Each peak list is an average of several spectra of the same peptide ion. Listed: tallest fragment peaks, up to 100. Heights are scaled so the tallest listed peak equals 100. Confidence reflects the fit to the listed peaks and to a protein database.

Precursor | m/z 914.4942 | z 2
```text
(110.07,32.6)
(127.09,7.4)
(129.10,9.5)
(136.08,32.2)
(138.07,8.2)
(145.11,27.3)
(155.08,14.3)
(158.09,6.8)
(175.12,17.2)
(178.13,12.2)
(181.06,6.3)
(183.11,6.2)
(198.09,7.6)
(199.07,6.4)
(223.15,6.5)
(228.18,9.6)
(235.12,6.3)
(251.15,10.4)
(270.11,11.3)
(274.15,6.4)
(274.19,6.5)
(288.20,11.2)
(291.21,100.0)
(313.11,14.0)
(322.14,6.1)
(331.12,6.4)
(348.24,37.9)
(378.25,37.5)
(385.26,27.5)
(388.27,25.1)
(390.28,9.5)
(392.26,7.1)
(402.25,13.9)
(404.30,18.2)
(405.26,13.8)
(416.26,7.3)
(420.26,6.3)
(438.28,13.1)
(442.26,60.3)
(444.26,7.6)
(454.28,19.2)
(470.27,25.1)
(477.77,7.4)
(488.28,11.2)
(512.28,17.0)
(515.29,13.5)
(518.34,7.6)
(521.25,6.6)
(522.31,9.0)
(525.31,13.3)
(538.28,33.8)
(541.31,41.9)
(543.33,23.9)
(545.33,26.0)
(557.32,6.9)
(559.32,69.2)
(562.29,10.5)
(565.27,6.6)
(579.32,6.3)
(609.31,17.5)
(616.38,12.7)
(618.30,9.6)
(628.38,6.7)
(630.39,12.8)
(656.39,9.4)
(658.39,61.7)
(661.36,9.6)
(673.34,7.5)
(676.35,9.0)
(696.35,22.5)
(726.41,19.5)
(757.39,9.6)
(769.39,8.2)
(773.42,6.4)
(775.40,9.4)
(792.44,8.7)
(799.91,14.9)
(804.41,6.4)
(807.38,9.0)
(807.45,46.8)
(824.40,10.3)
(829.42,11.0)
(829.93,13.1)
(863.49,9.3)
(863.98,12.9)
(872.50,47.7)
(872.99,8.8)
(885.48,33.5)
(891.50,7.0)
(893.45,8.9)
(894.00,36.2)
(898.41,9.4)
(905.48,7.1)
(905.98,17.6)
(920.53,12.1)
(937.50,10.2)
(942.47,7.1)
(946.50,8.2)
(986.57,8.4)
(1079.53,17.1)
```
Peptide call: [+144.1021]-RFMVNVLQSAC[+57.0215]SK[+144.1021]
Match confidence: 0.99
Modifications: an iTRAQ 4-plex tag on the N-terminus, carbamidomethylation on C11 and an iTRAQ 4-plex tag on K13 | Formula: C73[13C]6H134N22[15N]2O21S2 | Bond coverage: 9 of 12 | Residues the ladder does not order: R1-M3, V4-N5
Explained peaks:
291.21,y1
378.25,y2
538.28,y3
609.31,y4
696.35,y5
824.40,y6
937.50,y7
579.32,b3
792.44,b5
891.50,b6
769.39,b12++
274.19,y1-NH3
521.25,y3-NH3
807.38,y6-NH3
562.29,b3-NH3
661.36,b4-NH3
775.40,b5-NH3
986.57,b7-H2O
863.49,a6
905.48,precursor-H2O++
905.98,precursor-NH3++
145.11,tag ion

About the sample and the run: The origin of the sample is Plasmodium falciparum. Acquired with HCD fragmentation.